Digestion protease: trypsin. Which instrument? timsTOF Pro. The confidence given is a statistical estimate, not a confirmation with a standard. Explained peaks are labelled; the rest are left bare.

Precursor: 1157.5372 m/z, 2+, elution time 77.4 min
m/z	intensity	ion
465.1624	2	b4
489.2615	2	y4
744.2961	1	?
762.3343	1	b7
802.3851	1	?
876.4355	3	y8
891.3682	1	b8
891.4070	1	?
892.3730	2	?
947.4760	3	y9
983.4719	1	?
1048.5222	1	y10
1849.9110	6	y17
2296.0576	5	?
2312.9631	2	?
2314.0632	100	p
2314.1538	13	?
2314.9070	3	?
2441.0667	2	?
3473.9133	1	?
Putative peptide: YADDPSLEFDLTASSNVDNLK
Certainty: high, 90%
Modifications: none; Formula: C100H152N24O39; Calculated monoisotopic mass: 2313.0649 Da; Intensity explained: 79%; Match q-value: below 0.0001; Source protein: VWFA domain-containing protein (A0A8C9XHF1); Location: 667-687; Precursor neutral mass: 2313.060 Da; Stretches of unproven order: Y1-D4, P5-L7, F9-L11, S14-V17, D18-K21